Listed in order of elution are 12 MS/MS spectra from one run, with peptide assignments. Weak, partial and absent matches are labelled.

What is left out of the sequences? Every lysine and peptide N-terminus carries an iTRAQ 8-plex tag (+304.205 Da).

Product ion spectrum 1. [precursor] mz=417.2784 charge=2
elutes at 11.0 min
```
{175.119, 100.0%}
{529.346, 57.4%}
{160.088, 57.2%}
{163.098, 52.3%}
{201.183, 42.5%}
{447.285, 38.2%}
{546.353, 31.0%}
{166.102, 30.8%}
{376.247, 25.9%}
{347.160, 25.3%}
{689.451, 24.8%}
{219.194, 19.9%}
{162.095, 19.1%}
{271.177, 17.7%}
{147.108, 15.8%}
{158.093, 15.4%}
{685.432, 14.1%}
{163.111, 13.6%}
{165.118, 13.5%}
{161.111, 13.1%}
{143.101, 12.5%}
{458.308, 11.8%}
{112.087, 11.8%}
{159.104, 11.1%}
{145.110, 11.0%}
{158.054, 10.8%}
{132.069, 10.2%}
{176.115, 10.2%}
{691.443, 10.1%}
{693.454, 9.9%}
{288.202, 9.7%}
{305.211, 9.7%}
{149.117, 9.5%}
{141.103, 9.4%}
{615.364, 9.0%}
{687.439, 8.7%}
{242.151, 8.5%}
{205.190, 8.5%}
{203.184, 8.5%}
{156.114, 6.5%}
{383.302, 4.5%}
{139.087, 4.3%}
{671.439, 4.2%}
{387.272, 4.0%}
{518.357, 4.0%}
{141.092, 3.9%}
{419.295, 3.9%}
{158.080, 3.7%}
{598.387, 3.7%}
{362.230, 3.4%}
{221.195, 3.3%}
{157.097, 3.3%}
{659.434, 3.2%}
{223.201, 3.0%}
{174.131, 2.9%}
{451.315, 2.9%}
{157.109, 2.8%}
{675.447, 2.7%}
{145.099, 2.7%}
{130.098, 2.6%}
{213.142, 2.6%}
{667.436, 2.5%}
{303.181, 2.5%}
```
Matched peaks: none
ID: no reliable match
Neutral mass: 832.542 Da

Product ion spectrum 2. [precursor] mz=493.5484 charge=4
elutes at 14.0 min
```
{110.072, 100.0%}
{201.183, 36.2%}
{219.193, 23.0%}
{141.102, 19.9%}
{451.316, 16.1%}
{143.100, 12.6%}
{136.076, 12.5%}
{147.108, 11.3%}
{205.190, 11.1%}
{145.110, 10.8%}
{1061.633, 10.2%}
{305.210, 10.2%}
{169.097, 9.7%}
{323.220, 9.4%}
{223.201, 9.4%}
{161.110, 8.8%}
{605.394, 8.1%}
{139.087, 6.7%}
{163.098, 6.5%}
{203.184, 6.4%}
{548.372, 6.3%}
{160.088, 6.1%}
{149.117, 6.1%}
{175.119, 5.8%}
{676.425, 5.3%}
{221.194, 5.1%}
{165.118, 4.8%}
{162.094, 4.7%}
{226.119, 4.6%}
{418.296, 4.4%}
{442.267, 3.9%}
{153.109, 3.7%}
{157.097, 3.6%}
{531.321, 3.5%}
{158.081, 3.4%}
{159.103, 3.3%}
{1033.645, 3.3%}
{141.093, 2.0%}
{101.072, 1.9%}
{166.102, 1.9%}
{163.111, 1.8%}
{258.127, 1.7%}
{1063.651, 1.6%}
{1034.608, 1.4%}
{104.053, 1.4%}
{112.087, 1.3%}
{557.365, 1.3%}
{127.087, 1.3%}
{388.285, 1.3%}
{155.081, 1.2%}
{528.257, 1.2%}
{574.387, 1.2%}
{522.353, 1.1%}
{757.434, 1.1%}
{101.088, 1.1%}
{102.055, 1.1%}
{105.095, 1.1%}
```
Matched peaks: none
ID: unknown
Neutral mass: 1970.164 Da

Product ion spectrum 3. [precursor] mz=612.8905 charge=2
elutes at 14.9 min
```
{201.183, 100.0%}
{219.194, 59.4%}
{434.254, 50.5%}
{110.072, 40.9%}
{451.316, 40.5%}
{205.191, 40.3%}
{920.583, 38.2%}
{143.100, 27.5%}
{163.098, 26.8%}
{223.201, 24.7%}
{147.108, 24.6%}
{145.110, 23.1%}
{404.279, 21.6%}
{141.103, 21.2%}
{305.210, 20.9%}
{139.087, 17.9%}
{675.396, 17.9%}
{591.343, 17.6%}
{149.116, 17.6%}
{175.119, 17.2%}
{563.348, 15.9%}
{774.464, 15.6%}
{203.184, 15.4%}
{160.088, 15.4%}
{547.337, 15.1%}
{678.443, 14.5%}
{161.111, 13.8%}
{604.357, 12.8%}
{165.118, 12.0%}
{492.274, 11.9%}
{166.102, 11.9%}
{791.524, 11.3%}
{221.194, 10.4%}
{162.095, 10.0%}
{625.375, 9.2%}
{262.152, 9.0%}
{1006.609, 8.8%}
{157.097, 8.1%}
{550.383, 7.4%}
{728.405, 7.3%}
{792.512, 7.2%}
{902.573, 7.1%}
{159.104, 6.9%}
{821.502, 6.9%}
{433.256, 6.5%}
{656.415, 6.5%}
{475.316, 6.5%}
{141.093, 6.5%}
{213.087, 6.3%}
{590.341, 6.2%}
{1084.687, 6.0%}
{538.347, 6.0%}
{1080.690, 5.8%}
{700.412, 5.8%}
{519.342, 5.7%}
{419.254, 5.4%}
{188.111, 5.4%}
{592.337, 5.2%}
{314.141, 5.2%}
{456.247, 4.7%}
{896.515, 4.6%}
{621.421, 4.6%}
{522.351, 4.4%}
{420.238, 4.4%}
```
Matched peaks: none
ID: unknown
Neutral mass: 1223.766 Da

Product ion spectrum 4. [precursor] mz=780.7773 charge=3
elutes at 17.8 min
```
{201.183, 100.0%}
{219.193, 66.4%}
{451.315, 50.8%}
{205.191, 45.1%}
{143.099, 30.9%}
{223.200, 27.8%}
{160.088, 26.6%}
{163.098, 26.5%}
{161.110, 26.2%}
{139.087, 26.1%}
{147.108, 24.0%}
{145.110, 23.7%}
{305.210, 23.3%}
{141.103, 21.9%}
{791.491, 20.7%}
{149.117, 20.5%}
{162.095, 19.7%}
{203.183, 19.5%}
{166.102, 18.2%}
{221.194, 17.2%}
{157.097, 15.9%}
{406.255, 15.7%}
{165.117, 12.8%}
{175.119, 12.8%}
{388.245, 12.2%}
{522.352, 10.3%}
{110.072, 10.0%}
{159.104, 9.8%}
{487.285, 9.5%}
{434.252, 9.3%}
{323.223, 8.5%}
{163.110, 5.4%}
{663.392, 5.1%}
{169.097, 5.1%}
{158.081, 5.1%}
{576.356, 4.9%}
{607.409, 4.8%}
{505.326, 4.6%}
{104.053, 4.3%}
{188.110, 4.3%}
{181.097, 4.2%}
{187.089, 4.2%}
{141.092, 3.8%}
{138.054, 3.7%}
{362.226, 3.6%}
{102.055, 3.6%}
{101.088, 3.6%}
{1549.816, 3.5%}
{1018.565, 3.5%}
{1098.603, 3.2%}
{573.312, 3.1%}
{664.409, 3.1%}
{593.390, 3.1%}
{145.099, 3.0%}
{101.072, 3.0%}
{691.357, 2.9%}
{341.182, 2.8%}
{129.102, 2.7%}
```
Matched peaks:
| m/z | ion |
|---|---|
| 451.315 | y1 |
| 607.409 | y3 |
| 791.491 | y5 |
| 406.255 | b1 |
| 505.326 | b2 |
| 576.356 | b3 |
| 663.392 | b4 |
| 1549.816 | b13 |
| 104.053 | immonium M |
| 305.210 | tag ion |
ID: TVASSGRPTASVMPSGVK (fairly confident, 85%)
Share of listed intensity explained: 16%; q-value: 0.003; Protein match: Sulfide:quinone oxidoreductase, mitochondrial (A0A3Q1GCW5); Neutral mass: 2339.310 Da

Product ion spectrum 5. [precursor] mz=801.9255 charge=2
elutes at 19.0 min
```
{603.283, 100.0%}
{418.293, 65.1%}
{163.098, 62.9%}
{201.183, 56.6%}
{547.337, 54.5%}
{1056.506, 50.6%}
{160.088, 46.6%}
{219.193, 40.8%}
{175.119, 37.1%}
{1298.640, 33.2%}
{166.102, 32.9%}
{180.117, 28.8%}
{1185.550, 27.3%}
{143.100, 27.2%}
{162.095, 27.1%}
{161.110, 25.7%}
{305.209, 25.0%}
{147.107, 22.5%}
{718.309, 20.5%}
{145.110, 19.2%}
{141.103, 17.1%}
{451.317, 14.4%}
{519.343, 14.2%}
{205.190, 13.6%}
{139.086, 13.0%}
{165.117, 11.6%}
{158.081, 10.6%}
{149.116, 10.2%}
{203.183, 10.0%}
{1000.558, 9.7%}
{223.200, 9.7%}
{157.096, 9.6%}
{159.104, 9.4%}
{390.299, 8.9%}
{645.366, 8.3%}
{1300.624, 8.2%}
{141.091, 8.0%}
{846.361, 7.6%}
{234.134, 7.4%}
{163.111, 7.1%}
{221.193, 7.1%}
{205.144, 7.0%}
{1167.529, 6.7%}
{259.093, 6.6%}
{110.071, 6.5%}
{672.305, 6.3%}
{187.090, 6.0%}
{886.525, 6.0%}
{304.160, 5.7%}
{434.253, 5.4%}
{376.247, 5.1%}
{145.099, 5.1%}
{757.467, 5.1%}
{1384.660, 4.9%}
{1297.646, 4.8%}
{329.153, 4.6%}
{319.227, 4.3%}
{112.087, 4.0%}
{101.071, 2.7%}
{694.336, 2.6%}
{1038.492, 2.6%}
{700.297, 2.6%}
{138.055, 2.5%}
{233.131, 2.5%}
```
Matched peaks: none
ID: none found
Neutral mass: 1601.836 Da

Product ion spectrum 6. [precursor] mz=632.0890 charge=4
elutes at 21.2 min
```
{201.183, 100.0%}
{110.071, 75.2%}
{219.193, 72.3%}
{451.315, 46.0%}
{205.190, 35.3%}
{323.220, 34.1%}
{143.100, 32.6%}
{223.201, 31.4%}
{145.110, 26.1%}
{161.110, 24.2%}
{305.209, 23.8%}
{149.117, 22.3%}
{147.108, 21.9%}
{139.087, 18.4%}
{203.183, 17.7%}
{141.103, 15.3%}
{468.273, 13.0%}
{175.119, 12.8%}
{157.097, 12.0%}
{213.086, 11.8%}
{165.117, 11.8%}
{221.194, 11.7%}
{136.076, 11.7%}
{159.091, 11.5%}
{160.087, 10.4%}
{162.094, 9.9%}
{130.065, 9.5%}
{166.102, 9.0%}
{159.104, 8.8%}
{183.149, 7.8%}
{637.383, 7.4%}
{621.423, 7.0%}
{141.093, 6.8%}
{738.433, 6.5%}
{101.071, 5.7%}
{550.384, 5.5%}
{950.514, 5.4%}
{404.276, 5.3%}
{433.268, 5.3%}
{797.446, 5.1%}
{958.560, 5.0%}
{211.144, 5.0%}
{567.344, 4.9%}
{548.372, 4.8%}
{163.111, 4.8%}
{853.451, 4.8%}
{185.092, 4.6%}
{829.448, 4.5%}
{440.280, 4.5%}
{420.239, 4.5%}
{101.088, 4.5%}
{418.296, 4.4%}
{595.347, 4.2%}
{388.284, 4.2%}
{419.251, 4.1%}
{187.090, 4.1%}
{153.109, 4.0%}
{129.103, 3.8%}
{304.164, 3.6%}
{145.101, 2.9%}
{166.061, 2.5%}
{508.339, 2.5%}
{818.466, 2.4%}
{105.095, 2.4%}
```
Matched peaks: none
ID: unidentified
Neutral mass: 2524.327 Da

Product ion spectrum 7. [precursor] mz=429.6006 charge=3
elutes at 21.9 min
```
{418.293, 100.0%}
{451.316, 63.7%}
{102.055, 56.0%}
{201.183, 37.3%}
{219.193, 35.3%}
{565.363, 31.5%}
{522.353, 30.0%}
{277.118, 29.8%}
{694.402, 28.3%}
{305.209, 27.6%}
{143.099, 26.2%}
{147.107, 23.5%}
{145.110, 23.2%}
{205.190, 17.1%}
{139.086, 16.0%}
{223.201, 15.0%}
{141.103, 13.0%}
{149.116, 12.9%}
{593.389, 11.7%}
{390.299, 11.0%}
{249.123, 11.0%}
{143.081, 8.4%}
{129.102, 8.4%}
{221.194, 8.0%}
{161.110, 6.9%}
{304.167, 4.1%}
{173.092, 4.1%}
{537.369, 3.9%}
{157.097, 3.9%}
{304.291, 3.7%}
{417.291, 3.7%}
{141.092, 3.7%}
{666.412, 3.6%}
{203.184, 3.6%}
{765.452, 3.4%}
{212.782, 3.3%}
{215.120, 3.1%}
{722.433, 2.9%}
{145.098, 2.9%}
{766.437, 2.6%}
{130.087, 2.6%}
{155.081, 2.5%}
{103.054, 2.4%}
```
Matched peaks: none
ID: not identified
Neutral mass: 1285.780 Da

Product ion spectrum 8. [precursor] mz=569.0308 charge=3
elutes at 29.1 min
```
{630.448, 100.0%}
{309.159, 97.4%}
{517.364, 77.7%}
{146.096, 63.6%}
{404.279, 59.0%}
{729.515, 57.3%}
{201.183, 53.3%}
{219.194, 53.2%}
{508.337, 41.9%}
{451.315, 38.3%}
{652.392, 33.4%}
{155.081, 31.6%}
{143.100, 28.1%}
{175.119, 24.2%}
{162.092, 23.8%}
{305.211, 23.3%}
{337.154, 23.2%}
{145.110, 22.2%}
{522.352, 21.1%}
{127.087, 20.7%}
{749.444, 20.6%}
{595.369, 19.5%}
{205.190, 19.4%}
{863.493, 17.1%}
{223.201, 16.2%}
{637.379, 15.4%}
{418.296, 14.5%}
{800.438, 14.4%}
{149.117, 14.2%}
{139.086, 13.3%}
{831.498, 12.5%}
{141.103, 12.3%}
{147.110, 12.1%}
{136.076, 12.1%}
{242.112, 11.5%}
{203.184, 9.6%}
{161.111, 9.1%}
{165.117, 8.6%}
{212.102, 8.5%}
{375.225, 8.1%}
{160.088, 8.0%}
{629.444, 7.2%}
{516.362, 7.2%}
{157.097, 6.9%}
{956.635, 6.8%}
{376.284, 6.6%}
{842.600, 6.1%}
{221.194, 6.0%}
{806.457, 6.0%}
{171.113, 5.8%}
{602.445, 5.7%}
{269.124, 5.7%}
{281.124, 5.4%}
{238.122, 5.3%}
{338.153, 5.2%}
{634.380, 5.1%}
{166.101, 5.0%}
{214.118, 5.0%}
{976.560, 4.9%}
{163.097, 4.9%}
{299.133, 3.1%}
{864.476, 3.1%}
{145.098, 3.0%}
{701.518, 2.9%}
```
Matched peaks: none
ID: unidentified
Neutral mass: 1704.071 Da

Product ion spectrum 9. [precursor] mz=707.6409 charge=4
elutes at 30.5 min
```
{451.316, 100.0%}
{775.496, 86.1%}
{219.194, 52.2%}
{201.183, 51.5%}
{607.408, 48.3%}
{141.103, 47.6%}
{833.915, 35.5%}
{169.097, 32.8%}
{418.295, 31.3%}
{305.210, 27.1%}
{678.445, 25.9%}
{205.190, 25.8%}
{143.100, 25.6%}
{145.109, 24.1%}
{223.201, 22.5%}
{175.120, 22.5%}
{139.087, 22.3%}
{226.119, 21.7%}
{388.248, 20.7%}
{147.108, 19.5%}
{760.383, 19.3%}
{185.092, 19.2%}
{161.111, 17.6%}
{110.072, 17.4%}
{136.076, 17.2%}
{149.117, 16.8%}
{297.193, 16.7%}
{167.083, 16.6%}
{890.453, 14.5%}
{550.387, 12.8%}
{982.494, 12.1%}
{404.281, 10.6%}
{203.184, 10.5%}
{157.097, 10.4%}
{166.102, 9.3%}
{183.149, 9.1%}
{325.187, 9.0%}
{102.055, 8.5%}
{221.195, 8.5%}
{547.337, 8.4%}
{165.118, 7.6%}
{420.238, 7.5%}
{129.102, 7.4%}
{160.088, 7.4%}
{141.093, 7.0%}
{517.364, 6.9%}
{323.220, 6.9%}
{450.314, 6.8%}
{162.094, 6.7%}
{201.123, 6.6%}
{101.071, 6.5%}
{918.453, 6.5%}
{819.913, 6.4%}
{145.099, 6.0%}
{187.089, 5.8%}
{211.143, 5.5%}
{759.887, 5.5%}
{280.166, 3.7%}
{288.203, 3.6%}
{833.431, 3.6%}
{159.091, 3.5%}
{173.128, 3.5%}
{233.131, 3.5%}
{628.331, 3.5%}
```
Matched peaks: none
ID: no reliable match
Neutral mass: 2826.534 Da

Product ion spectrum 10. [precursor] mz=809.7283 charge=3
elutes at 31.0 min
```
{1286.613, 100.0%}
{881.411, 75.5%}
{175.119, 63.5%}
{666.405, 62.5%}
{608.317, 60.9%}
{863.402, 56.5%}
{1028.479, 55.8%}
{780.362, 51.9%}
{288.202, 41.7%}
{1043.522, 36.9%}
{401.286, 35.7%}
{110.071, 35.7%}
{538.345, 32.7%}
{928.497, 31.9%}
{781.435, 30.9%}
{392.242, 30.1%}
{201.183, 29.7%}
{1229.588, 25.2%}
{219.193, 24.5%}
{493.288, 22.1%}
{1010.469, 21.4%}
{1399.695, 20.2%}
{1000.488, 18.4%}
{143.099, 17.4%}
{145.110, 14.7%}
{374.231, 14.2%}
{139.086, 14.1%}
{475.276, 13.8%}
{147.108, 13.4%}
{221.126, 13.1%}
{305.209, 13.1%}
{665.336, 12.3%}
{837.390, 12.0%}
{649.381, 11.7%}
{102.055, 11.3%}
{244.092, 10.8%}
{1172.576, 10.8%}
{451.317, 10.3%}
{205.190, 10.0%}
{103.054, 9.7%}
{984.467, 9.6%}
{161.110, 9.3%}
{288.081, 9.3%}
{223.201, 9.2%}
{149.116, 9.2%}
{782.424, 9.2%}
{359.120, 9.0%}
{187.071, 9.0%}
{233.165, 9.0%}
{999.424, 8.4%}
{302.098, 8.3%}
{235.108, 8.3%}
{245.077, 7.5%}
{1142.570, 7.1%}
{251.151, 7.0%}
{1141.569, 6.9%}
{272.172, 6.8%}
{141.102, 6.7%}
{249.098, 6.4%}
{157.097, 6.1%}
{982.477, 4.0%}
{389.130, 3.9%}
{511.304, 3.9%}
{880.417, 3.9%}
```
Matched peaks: none
ID: not identified
Neutral mass: 2426.163 Da

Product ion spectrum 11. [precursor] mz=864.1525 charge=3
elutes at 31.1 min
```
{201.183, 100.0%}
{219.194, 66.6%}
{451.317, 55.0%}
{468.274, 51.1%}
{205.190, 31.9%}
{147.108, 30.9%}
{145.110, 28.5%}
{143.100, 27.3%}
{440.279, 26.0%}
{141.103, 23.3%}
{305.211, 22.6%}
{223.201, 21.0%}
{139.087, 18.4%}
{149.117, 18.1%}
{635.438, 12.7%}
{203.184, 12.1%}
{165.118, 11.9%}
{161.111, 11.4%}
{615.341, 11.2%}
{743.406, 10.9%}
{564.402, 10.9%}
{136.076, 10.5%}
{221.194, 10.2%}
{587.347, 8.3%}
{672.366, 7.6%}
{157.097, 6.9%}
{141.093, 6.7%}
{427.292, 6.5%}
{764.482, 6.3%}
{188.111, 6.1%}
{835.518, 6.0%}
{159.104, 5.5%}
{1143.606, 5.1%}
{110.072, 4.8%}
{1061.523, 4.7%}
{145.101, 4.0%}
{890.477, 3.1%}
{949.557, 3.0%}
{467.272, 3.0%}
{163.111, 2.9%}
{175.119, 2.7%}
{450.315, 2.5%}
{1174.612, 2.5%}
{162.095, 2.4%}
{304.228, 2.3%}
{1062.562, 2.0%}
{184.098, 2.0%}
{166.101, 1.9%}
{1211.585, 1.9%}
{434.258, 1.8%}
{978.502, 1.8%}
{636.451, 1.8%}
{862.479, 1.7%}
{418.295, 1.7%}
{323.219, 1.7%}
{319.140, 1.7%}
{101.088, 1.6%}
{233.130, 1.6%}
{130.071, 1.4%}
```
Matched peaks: none
ID: not identified
Neutral mass: 2589.436 Da

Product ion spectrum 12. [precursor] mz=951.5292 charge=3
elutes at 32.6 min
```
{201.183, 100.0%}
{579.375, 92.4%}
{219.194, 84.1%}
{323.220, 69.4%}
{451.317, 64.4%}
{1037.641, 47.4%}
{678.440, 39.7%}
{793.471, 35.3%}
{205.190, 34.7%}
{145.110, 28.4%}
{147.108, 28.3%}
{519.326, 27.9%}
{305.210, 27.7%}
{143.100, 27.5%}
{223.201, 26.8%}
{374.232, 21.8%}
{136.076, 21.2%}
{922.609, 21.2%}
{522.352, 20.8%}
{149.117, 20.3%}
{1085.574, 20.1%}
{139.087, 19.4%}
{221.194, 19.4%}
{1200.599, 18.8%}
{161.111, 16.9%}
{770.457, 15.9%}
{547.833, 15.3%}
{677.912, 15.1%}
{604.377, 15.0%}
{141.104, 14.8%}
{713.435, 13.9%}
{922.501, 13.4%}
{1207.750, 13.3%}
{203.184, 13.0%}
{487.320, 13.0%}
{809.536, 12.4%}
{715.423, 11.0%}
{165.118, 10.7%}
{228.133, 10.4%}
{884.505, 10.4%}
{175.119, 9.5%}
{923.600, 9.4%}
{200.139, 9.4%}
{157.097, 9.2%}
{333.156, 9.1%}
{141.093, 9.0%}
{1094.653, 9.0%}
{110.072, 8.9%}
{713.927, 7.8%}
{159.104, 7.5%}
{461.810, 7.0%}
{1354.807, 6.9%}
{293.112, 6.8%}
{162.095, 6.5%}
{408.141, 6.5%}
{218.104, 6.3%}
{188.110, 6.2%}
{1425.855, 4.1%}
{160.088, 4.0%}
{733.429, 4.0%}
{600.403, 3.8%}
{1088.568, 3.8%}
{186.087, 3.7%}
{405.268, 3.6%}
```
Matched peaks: none
ID: no reliable match
Neutral mass: 2851.566 Da

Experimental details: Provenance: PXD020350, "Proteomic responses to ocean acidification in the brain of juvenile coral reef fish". Derived from Acanthochromis polyacanthus. Whole brain proteins from AllPrep flow-through, acetone precipitated, urea lysis, trypsin digestion, Sep-Pak desalting, iTRAQ 8-plex labelling of pooled samples, SCX fractionation into 15 fractions, nanoLC-MS/MS on Q Exactive HF, positive mode, top-10 HCD, three technical replicates. Experimental condition: material: whole brain; time: juvenile, 5 weeks old; extract: protein, tryptic peptides, SCX fractionated; mixed channels: control and elevated CO2 (short-term, long-term, inter-generational) for sensitive and tolerant parental phenotypes. The proteins underwent trypsin digestion. Measured on Q Exactive HF.